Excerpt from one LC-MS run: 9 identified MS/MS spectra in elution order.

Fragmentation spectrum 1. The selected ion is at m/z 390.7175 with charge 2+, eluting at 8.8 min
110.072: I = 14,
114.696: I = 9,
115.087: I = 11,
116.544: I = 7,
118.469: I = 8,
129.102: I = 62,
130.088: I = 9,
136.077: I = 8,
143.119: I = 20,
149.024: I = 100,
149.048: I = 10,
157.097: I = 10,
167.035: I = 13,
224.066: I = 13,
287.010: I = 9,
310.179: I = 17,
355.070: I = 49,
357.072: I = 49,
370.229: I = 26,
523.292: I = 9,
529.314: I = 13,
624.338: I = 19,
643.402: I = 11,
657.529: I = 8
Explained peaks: 310.179 = y2 +YK | 523.292 = y5 +GGV | 624.338 = y6 +T | 157.097 = b2 +GV | 130.088 = y1-NH3 | 129.102 = a2 | 136.077 = imm(Y)
Leading candidate: GVTGGVYK
Certainty: 0.90
Lower-ranked matches: none close

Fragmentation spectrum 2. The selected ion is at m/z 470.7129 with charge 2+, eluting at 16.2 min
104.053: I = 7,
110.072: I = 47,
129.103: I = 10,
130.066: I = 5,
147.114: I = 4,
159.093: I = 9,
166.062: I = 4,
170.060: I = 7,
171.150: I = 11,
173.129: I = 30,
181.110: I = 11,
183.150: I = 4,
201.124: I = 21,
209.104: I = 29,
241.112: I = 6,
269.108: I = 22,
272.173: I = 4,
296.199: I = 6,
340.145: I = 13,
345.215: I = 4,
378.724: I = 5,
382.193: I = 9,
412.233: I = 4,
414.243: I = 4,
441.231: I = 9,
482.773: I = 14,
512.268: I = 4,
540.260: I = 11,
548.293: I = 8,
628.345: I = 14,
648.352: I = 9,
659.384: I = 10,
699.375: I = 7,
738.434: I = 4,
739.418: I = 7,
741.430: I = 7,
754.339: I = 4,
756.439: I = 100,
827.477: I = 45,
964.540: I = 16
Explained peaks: 147.114 = y1 +K | 754.339 = y6 | 129.103 = y1-H2O | 159.093 = imm(W)
Leading candidate: WNYENSK
Certainty: 0.90
Lower-ranked matches: none close

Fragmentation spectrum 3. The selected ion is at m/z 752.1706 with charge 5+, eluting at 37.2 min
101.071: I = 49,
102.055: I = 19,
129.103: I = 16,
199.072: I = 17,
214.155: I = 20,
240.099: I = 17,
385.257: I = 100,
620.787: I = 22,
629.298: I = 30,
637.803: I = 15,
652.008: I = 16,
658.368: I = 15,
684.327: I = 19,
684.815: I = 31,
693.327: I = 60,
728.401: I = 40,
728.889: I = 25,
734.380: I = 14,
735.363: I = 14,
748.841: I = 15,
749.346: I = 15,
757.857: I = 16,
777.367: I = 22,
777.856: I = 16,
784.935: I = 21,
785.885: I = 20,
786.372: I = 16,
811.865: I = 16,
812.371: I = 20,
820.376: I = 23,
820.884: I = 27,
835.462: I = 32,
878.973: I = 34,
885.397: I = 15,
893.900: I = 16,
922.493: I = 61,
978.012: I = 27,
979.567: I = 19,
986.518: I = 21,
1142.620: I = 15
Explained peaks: 385.257 = y3 +PLR | 979.567 = y8 | 1142.620 = y9 +Y | 728.401 = y12²⁺ +NQA | 784.935 = y13²⁺ +L | 835.462 = y14²⁺ +T | 878.973 = y15²⁺ +S | 922.493 = y16²⁺ +S | 986.518 = y17²⁺ +Q | 978.012 = y17-NH3²⁺ | 101.071 = imm(Q) | 102.055 = imm(E)
Leading candidate: (pyro)-QLQAQHHPDM(ox)AQQGSEQSSTLNQAYHTLKDPLR
Certainty: 0.90
Lower-ranked matches: none close

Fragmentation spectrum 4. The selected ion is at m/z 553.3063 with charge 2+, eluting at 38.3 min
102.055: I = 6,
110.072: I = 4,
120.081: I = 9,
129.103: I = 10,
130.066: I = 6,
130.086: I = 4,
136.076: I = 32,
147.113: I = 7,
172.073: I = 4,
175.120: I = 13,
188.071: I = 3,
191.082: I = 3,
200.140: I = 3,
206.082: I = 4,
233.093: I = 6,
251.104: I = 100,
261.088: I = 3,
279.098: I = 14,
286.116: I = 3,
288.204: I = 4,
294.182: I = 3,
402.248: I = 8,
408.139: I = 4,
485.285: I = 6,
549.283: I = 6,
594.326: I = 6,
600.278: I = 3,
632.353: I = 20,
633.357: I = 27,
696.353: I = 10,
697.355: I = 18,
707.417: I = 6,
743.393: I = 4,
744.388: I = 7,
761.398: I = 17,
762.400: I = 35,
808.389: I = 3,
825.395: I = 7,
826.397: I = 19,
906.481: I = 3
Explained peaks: 147.113 = y1 +K | 594.326 = y5 | 707.417 = y6 +L | 172.073 = b2 +GN | 286.116 = b3 +N | 129.103 = y1-H2O | 130.086 = y1-NH3 | 200.140 = y2-H2O | 120.081 = imm(F)
Leading candidate: GNNLLFQTAK
Certainty: 0.90
Lower-ranked matches: none close
Likely also present: DYEFM(ox)NIR (2+, m/z 552.25): 175.120 = y1 | 279.098 = b2 | 288.204 = y2 | 402.248 = y3 | 408.139 = b3 | 549.283 = y4 | 696.353 = y5 | 825.395 = y6

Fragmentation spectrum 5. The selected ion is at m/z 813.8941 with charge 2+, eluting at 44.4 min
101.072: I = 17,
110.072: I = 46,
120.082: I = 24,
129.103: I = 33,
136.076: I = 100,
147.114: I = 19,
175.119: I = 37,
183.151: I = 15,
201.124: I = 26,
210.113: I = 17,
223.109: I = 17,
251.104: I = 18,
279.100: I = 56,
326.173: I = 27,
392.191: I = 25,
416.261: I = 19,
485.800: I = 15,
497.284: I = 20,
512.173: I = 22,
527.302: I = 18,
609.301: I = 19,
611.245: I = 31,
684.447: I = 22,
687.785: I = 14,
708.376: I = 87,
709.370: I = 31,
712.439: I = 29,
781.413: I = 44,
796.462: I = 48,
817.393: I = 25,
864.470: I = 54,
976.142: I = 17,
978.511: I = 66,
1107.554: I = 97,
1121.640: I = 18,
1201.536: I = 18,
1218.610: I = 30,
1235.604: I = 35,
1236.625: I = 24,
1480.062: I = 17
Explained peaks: 175.119 = y1 +R | 416.261 = y3 +LQ | 708.376 = y5 +YE | 864.470 = y7 +GV | 978.511 = y8 +N | 1107.554 = y9 +E | 1235.604 = y10 +Q | 279.100 = b2 +YD | 392.191 = b3 +L | 527.302 = y4-H2O | 1218.610 = y10-NH3 | 609.301 = y10-H2O²⁺ | 251.104 = a2 | 101.072 = imm(Q) | 136.076 = imm(Y)
Leading candidate: YDLQENGVYELQR
Certainty: 0.99
Lower-ranked matches: none close

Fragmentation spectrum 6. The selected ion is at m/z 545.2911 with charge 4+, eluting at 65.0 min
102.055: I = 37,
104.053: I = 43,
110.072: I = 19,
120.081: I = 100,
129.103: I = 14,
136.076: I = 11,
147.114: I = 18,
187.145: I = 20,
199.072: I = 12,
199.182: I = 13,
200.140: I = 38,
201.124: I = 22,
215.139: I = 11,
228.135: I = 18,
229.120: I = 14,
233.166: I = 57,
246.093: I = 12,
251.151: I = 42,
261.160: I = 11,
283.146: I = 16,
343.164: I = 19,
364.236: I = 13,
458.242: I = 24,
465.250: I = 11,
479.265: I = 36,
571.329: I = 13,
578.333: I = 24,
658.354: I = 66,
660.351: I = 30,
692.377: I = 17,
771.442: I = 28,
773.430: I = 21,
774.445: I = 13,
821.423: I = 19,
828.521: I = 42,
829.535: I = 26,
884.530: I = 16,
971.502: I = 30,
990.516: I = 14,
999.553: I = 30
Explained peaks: 147.114 = y1 +K | 458.242 = y4 +SSH | 571.329 = y5 +I | 658.354 = y6 +S | 771.442 = y7 +L | 884.530 = y8 +L | 999.553 = y9 +D | 251.151 = b2 +IH | 364.236 = b3 +I | 479.265 = b4 +D | 578.333 = b5 +V | 692.377 = b6 +N | 821.423 = b7 +E | 129.103 = y1-H2O | 343.164 = internal VNE | 465.250 = internal HIDV | 102.055 = imm(E) | 104.053 = imm(M) | 110.072 = imm(H)
Leading candidate: IHIDVNEMNIDLLSISSHK
Certainty: 0.99
Lower-ranked matches: none close

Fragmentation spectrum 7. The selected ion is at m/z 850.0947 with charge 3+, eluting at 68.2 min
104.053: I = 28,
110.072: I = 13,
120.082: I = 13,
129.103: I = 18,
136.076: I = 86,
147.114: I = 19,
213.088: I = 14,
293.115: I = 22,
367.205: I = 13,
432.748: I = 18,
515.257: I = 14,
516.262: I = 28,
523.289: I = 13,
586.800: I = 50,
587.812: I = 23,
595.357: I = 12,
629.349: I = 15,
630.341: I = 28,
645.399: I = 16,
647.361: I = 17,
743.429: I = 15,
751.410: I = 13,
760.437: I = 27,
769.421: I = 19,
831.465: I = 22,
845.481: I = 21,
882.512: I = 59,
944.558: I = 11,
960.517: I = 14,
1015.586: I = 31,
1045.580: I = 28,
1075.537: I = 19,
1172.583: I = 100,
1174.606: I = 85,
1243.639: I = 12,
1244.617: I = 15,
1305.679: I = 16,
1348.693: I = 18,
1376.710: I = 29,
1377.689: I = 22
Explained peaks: 147.114 = y1 +K | 645.399 = y6 | 760.437 = y7 +D | 831.465 = y8 +A | 960.517 = y9 +E | 1075.537 = y10 +D | 1172.583 = y11 +P | 586.800 = y11²⁺ | 1243.639 = y12 +A | 595.357 = b5 | 769.421 = b7 +SS | 882.512 = b8 +L | 1045.580 = b9 +Y | 523.289 = b9²⁺ | 1174.606 = b10 +E | 587.812 = b10²⁺ | 1305.679 = b11 +M | 1376.710 = b12 +A | 129.103 = y1-H2O | 751.410 = b7-H2O | 432.748 = b8-H2O²⁺ | 213.088 = internal PD | 293.115 = internal YE | 104.053 = imm(M) | 136.076 = imm(Y)
Leading candidate: DRPIISSLYEMAPDEADTLNAVK
Certainty: 0.99
Lower-ranked matches: none close

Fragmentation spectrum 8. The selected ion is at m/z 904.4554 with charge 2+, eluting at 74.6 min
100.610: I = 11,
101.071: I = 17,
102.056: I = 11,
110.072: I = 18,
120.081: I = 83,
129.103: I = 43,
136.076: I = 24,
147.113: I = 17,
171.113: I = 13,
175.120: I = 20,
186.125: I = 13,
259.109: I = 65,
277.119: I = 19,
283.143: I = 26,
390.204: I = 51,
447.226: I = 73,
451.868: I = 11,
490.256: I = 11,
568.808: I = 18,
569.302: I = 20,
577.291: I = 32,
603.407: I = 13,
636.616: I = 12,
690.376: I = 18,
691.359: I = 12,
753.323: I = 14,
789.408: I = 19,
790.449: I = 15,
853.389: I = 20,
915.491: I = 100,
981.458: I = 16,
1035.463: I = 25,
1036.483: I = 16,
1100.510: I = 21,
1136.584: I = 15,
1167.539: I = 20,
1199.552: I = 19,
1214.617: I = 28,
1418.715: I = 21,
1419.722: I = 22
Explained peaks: 147.113 = y1 +K | 490.256 = y4 +SQQ | 577.291 = y5 +S | 690.376 = y6 +L | 915.491 = y8 +PQ | 1214.617 = y12 | 1418.715 = y14 +GF | 277.119 = b2 +(ac)-SF | 390.204 = b3 +L | 447.226 = b4 +G | 129.103 = y1-H2O | 259.109 = b2-H2O | 1100.510 = b11-H2O | 102.056 = a1 | 171.113 = internal LG | 283.143 = internal GQP | 101.071 = imm(Q) | 120.081 = imm(F) | 1419.722 = y14+i
Leading candidate: (ac)-SFLGFGGGQPQLSSQQK
Certainty: 0.99
Lower-ranked matches: none close

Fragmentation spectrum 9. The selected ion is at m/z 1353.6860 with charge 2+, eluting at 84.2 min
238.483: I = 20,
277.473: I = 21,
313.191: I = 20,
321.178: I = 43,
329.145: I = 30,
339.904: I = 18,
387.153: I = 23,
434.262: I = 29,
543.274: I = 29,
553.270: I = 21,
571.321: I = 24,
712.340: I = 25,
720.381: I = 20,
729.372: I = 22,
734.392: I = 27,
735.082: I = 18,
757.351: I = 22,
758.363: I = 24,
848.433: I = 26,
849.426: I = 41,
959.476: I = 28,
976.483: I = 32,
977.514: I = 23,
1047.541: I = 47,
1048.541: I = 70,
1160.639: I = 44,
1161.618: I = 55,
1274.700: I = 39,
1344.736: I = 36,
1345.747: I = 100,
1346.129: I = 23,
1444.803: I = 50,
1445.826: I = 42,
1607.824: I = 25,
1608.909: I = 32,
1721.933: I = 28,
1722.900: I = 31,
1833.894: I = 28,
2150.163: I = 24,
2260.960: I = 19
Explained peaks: 321.178 = y3 +SSK | 434.262 = y4 +L | 571.321 = y5 +H | 734.392 = y6 +Y | 848.433 = y7 +N | 976.483 = y8 +Q | 1047.541 = y9 +A | 1344.736 = y12 +ALL | 313.191 = b4 | 757.351 = b7 +EEW | 959.476 = y8-NH3 | 553.270 = b6-H2O | 329.145 = internal AGAE | 387.153 = internal GAEE
Leading candidate: LAGAEEWTQNYVALLAQNYHLSSK
Certainty: 0.90
Lower-ranked matches: none close

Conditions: The sample was obtained from Saccharomyces cerevisiae. Sample conditions: material: mitochondria; genotype: wild type; method: Orbitrap Exploris 480, DDA positive mode. For digestion, trypsin was used. The data were collected using HCD fragmentation.